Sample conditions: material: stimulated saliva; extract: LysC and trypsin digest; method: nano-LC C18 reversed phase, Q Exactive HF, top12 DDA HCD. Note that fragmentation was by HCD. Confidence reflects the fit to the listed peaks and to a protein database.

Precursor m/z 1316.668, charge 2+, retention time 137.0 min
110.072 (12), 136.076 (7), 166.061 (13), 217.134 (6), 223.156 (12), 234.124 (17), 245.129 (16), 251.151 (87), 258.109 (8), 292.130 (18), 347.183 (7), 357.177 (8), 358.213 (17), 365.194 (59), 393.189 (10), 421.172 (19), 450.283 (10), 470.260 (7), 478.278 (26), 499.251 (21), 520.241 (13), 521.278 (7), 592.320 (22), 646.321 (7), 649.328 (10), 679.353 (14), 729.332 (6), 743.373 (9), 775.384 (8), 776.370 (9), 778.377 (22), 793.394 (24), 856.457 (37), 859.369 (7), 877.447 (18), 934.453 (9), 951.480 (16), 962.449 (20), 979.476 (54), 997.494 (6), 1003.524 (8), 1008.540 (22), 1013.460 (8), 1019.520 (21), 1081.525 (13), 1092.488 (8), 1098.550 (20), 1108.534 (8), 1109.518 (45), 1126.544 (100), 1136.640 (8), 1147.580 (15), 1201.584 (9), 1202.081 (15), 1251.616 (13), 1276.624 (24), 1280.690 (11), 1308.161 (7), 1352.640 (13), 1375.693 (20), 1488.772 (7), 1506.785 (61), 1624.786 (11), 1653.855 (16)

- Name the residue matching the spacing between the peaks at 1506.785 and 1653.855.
  The spacing of 147.070 matches phenylalanine (F), whose residue mass is 147.068.

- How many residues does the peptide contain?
  22 amino acid residues.

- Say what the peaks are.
  b9 1126.544, b2 251.151, y13 1506.785, b3 365.194, b8 979.476, b9-NH3 1109.518, b4 478.278, b7 793.394, internal-PFIYQE 778.377, y8 1008.540, b5 592.320, internal-PEGSK 499.251, a9 1098.550, b8-NH3 962.449, internal-YQE 421.172, internal-YQ 292.130, internal-PFI 358.213, a8 951.480, internal-FP 245.129, y14 1653.855, b20++ 13C 1202.081, b6 679.353, internal-YQEV 520.241, y21-NH3++ 1251.616, b11 1352.640, immonium H 110.072, a2 223.156, y11 1280.690, b14 1624.786, a4 450.283, b20++ 1201.584, b7-NH3 776.370, b9-H2O 1108.534, y9 1136.640, b7-H2O 775.384, internal-QE 258.109, internal-QEV 357.177, parent-NH3++ 1308.161, internal-PFIY 521.278, y4-H2O 470.260, immonium Y 136.076, y13-H2O 1488.772, b3-H2O 347.183, internal-FP-CO 217.134

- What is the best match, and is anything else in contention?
  LHNLNSNWFPEGSKPFIYQEVI
Reliability: very strong, 99%